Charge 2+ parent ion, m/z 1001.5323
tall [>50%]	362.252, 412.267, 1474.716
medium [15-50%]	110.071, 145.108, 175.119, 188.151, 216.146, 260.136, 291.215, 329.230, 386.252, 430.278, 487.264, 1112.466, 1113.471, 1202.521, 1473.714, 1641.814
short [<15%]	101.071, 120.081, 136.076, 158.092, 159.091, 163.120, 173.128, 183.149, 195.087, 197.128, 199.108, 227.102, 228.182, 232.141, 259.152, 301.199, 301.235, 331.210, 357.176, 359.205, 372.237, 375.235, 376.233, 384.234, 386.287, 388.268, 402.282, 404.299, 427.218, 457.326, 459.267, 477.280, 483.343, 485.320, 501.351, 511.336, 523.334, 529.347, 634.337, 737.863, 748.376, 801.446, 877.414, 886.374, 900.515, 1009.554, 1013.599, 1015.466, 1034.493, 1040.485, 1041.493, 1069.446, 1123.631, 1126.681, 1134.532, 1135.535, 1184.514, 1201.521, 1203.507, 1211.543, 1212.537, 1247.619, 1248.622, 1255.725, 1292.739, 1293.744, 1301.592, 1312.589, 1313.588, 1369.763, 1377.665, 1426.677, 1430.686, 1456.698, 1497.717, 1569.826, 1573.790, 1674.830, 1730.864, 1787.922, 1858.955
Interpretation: none found

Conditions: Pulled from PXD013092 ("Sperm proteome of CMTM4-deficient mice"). Organism(s): Mus musculus. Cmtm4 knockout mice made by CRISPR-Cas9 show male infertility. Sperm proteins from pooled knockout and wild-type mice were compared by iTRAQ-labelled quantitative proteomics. The sample: material: sperm; itraq mix: Cmtm4 knockout and wild type. Digested with trypsin. Acquired on Q Exactive.